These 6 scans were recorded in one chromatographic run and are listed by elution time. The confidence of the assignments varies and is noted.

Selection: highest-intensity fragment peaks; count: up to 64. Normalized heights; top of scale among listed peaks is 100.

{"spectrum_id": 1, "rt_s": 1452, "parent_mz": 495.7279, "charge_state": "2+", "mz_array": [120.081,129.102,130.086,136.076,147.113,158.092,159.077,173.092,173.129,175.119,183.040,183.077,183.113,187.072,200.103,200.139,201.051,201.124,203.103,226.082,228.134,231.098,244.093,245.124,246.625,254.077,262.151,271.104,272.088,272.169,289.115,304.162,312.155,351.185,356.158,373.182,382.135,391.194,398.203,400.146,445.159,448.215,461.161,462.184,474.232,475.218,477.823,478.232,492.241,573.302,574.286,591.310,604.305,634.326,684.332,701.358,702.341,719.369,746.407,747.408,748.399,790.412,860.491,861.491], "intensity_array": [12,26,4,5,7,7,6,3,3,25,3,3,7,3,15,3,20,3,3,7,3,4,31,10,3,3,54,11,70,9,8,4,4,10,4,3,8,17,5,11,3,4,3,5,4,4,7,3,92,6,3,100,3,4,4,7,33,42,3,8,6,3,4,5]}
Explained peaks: y5 at 591.310, y4 at 492.241, b3 at 272.088, y2 at 262.151, y6 at 719.369, y6-NH3 at 702.341, a3 at 244.093, y1 at 175.119, b2 at 201.051, y3 at 391.194, internal-AQ at 200.103, b4 at 400.146, y6-H2O^2 at 351.185, y2-NH3 at 245.124, b4-H2O at 382.135, y6-H2O at 701.358, internal-VT-H2O at 183.113, y1-NH3 at 158.092, y5-H2O at 573.302, internal-DA-CO at 159.077, y4-NH3 at 475.218, y4-H2O at 474.232, internal-TE at 231.098, y7 at 790.412, y5-NH3 at 574.286, internal-TE-CO at 203.103, internal-QV at 228.134, y3-H2O at 373.182, internal-QV-CO at 200.139, internal-DA at 187.072, internal-VT at 201.124, b3-H2O at 254.077, y4^2 at 246.625, internal-VT-CO at 173.129, b2-H2O at 183.040
Rank 1: [Formyl]-GDAQVTESR - 90%
Calculated mass: 989.4414 Da | Mass error: -0.2 ppm | Bond coverage: 7 of 8 | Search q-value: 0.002 | From protein: ATP synthase subunit alpha (atpA, A0A6B7IHV9) | Residues whose order the peaks leave open: G1-D2

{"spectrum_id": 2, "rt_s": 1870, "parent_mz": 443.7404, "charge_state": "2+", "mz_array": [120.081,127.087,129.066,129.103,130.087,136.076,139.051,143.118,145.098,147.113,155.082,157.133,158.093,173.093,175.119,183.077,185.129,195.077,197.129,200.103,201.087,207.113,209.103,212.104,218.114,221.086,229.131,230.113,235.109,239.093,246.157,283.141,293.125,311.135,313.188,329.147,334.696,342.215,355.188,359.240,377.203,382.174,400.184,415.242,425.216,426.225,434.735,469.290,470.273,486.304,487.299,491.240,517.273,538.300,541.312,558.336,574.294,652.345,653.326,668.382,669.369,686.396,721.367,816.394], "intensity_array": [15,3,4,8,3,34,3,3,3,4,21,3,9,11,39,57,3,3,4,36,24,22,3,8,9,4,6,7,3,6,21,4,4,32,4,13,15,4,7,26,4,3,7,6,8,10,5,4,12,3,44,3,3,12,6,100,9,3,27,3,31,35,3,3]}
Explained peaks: y5 at 558.336, b2-H2O at 183.077, y4 at 487.299, y1 at 175.119, internal-QA at 200.103, y6 at 686.396, b3-H2O at 311.135, y6-NH3 at 669.369, y3 at 359.240, b2 at 201.087, y2 at 246.157, b3 at 329.147, y4-NH3 at 470.273, a2 at 173.093, y1-NH3 at 158.093, internal-TQ-H2O at 212.104, internal-TQ at 230.113, b4 at 400.184, y2-NH3 at 229.131, y5-NH3 at 541.312, precursor-H2O^2 at 434.735, y3-NH3 at 342.215, y4-H2O at 469.290, internal-AQL at 313.188, internal-LA-CO at 157.133, b4-H2O at 382.174, internal-LA at 185.129
Rank 1: [Formyl]-ATQAQLAR - 90%
Calculated mass: 885.4668 Da | Mass error: -0.7 ppm | Bond coverage: 6 of 7 | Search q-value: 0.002 | Residues whose order the peaks leave open: A1-T2

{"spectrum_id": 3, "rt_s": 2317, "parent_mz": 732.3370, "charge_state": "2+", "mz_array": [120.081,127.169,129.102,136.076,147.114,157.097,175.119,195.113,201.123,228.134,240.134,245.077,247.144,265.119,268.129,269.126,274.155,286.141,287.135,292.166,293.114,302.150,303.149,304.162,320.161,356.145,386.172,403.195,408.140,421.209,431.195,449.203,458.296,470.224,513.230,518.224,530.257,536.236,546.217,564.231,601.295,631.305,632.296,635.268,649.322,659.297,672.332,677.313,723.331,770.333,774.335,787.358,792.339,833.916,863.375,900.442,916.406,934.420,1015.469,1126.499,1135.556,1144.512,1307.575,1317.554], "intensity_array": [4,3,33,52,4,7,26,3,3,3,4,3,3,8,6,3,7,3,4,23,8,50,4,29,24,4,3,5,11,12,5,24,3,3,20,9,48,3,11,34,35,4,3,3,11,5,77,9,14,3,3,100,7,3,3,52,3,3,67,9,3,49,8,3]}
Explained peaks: y7 at 787.358, y6 at 672.332, y9 at 1015.469, y8 at 900.442, imm Y at 136.076, b2-H2O at 302.150, y10 at 1144.512, y4 at 530.257, y5 at 601.295, b4 at 564.231, a1 at 129.102, y2 at 304.162, y1 at 175.119, b2 at 320.161, b3 at 449.203, a2 at 292.166, y4-NH3 at 513.230, precursor-H2O^2 at 723.331, a3 at 421.209, b4-H2O at 546.217, a5 at 649.322, internal-YED at 408.140, b5 at 677.313, y10-H2O at 1126.499, y11 at 1307.575, internal-YE at 293.114, internal-YE-CO at 265.119, b1 at 157.097, b6 at 792.339, b3-H2O at 431.195, internal-AAP at 240.134, internal-PEE at 356.145, y2-NH3 at 287.135, y7-NH3 at 770.333, b8-H2O at 916.406, b6-H2O at 774.335, b8 at 934.420, b7 at 863.375, internal-ED at 245.077, a4 at 536.236
Rank 1: [Formyl]-KYEDIDAAPEER - 85%
Calculated mass: 1462.6576 Da | Mass error: +1.3 ppm | Bond coverage: 10 of 11 | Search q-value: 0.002 | Residues whose order the peaks leave open: P9-E10

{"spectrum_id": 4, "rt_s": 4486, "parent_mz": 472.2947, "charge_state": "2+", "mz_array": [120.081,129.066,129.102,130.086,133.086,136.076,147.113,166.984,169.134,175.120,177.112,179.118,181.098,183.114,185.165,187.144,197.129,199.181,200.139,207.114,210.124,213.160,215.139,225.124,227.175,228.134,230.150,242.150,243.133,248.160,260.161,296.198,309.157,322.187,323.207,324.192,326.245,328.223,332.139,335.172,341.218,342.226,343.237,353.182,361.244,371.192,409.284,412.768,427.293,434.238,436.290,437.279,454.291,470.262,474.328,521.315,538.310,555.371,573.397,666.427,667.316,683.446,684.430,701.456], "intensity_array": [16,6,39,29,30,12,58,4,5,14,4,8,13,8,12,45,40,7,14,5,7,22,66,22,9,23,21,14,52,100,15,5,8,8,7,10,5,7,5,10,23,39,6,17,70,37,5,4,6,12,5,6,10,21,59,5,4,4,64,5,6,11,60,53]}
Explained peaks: y2 at 248.160, y3 at 361.244, a2 at 215.139, y5 at 573.397, y6-NH3 at 684.430, y4 at 474.328, y1 at 147.113, y6 at 701.456, b2 at 243.133, y1-H2O at 129.102, y6-H2O^2 at 342.226, b3 at 371.192, y1-NH3 at 130.086, internal-QV at 228.134, internal-IQV at 341.218, b2-H2O at 225.124, internal-VI at 213.160, b4 at 470.262, y2-H2O at 230.150, b3-H2O at 353.182, internal-IQ at 242.150, internal-QV-CO at 200.139, internal-VI-CO at 185.165, y6-H2O at 683.446, internal-IL at 227.175, internal-IL-CO at 199.181, internal-ILT at 328.223, y3-H2O at 343.237, internal-VILT at 427.293, internal-VIL at 326.245
Rank 1: [Formyl]-TIQVILTK - 80% / T[Formyl]IQVILTK - 5%
The peaks do not settle the modification site.

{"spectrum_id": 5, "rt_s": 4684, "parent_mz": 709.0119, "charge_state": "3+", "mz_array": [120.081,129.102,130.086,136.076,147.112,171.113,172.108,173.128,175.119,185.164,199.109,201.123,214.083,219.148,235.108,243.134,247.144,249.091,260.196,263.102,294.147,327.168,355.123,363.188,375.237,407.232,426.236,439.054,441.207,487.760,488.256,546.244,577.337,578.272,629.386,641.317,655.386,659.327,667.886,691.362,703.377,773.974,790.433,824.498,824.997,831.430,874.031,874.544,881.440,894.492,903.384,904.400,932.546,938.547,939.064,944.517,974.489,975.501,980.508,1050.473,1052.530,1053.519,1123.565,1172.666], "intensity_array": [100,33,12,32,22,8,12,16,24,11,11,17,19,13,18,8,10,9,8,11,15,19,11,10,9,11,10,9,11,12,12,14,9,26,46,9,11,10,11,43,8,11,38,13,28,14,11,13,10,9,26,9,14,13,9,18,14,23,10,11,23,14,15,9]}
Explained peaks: imm F at 120.081, y6 at 691.362, y7 at 790.433, y1-H2O at 129.102, y5 at 578.272, b8 at 903.384, y9 at 1052.530, y1 at 147.112, b2 at 201.123, a2 at 173.128, y10 at 1123.565, b5 at 546.244, y1-NH3 at 130.086, y3 at 363.188, b6 at 659.327, b6-H2O at 641.317
Rank 1: LSETDIEDVAN[Deamidated]FVLSQSEK - 90%
Calculated mass: 2124.0110 Da | Mass error: +1.3 ppm | Bond coverage: 11 of 18 | From protein: Cytochrome c6 (petJ, A0A6B7IJN1) | Residues whose order the peaks leave open: L1-S2, E3-D5, E7-D8, N11-F12, S15-Q16, S17-E18

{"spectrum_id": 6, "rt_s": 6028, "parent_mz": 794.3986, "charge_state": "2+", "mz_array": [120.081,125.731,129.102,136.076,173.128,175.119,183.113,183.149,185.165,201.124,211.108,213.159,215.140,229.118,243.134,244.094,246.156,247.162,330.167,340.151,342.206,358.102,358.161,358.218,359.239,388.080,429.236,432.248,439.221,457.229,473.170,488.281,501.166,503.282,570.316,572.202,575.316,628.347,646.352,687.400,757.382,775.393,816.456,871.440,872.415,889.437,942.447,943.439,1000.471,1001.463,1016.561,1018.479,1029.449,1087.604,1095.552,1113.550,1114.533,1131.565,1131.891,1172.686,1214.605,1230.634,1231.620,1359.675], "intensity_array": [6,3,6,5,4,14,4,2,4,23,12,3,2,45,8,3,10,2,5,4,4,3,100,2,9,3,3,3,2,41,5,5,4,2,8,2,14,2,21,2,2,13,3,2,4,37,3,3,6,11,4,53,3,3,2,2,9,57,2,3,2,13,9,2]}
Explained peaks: b3 at 358.161, y10 at 1131.565, y9 at 1018.479, b2 at 229.118, b4 at 457.229, y8 at 889.437, a2 at 201.124, y6 at 646.352, y1 at 175.119, y5 at 575.316, y7 at 775.393, y11 at 1230.634, b2-H2O at 211.108, y2 at 246.156, y3 at 359.239, y10-NH3 at 1114.533, internal-LE at 243.134, b5 at 570.316, y9-H2O at 1000.471, a3 at 330.167, y4 at 488.281, internal-VL-CO at 185.165, y8-NH3 at 872.415, b3-H2O at 340.151, internal-VL at 213.159, internal-EN at 244.094, b8 at 942.447, a4 at 429.236, y7-H2O at 757.382, y12 at 1359.675, b4-H2O at 439.221, y10-H2O at 1113.550, internal-LE-CO at 215.140, y6-H2O at 628.347
Rank 1: [Formyl]-SLEVLENEASELAR - 85% / S[Formyl]LEVLENEASELAR - 5%
The peaks do not settle the modification site.
Calculated mass: 1586.7788 Da | Mass error: +2.4 ppm | Bond coverage: 12 of 13 | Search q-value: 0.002 | From protein: Photosystem I assembly protein Ycf4 (ycf4, A0A6B7IL47) | Residues whose order the peaks leave open: S1-L2

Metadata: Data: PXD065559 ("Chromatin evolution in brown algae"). Nuclei isolation and acid extraction of histones, TCA precipitation, short run on 14% SDS-PAGE, in-gel trypsin digestion; nanoLC-MS/MS on C18 with Orbitrap Astral (DDA, HCD) or Orbitrap Exploris 480. Sample details: organism: Undaria pinnatifida; medium: Provasoli enriched seawater; extract: acid-extracted histones, in-gel trypsin digest; method: Orbitrap Astral, data-dependent acquisition. Digestion enzyme: trypsin. MS/MS fragmentation: HCD.